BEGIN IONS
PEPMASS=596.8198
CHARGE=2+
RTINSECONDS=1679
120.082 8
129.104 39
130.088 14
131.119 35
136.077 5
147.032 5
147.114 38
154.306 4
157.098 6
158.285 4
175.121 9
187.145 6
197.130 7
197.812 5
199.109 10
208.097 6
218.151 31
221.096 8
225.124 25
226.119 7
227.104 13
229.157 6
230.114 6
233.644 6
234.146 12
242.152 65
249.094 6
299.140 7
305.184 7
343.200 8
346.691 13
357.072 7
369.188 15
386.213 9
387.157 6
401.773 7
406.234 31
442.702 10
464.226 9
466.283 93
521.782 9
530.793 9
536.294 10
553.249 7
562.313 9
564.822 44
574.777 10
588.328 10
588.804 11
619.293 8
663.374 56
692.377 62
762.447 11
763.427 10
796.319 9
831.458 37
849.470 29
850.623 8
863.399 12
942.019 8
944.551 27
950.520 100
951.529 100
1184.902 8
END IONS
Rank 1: IQTSVTGVTASK picked at isotope +1 0.90
Theoretical neutral mass: 1190.6507 Da; Share of listed intensity explained: 49%; Taxon: Homo sapiens; Observed mass: 1191.625 Da (M+1 peak)
Marked peaks:
147.114: y1
234.146: y2
305.184: y3
406.234: y4
562.313: y6
663.374: y7
762.447: y8
849.470: y9
950.520: y10
242.152: b2
343.200: b3
129.104: y1-H2O
130.088: y1-NH3
831.458: y9-H2O
530.793: y11-H2O²⁺
225.124: b2-NH3
951.529: y10 M+1

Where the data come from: Organism of origin: Homo sapiens. Fragmentation technique: HCD.